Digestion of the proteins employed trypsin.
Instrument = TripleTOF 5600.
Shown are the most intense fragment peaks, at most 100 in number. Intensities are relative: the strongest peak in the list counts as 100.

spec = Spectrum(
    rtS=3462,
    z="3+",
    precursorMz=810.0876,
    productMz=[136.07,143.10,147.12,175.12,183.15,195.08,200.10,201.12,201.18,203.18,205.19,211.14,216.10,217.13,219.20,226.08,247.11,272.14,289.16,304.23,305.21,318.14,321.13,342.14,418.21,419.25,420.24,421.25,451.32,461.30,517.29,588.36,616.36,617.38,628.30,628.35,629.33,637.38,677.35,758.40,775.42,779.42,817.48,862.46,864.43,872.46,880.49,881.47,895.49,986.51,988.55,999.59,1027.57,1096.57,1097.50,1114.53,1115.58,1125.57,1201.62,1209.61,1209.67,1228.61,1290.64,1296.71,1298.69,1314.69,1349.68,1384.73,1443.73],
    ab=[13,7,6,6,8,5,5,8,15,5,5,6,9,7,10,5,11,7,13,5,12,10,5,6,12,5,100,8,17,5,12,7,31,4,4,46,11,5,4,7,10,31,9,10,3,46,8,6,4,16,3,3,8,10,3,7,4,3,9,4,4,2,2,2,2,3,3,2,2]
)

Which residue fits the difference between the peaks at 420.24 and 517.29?
Between the peaks lies a gap of 97.05, matching proline (P), for which the residue mass is 97.05.

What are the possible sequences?
[+304.2054]-DPVYTFSISQNPFPIENR
How sure: 0.99

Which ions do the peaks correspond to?
b1: 420.24
y7: 872.46
y5: 628.35
b4: 779.42
b3: 616.36
y8: 986.51
imm Y: 136.07
y2: 289.16
y3: 418.21
tag ion: 305.21
b2: 517.29
b5-H2O: 862.46
b7-H2O: 1096.57
y6: 775.42
int. SQ: 216.10
int. SI: 201.12
y2-NH3: 272.14
a3: 588.36
y6-NH3: 758.40
y1: 175.12
int. PI: 211.14
b8-H2O: 1209.67
b9: 1314.69

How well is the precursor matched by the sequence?
Taking 810.0865 as the calculated m/z, the error equals +1.3 ppm.